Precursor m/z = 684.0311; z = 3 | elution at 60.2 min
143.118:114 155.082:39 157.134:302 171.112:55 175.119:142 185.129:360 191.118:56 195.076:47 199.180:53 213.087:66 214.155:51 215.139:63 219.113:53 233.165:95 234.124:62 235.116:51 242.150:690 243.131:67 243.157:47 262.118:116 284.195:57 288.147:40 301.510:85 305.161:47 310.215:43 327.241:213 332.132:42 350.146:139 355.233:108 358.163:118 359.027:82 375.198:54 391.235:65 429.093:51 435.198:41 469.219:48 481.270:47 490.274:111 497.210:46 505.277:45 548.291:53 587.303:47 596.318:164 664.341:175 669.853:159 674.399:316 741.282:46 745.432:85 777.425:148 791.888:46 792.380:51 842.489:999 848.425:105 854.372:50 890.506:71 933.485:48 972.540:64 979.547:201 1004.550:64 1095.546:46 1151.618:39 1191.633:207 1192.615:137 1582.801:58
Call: IAGLLEDFPDHPAPGVVFR - very high, 99%
Intensity explained: 67% | Bond coverage: 11 of 18 | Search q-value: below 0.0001 | Order not shown by the fragments: I1-A2, E6-D7, P9-D10, P14-F18
Labelled peaks:
175.12 y1
674.40 y6
745.43 y7
842.49 y8
979.55 y9
490.27 y9++
1191.63 y11
596.32 y11++
669.85 y12++
791.89 y14++
848.43 y15++
933.49 y17++
185.13 b2
242.15 b3
355.23 b4
305.16 y2-NH3
157.13 a2
214.16 a3
327.24 a4
143.12 int. GL-CO
155.08 int. PG
171.11 int. GL
213.09 int. PD
284.20 int. GLL
350.15 int. PDH
358.16 int. LED

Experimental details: The material is from Streptomyces peucetius subsp. caesius. Digestion protease: trypsin. MS instrument: Q Exactive HF | fragmentation: HCD.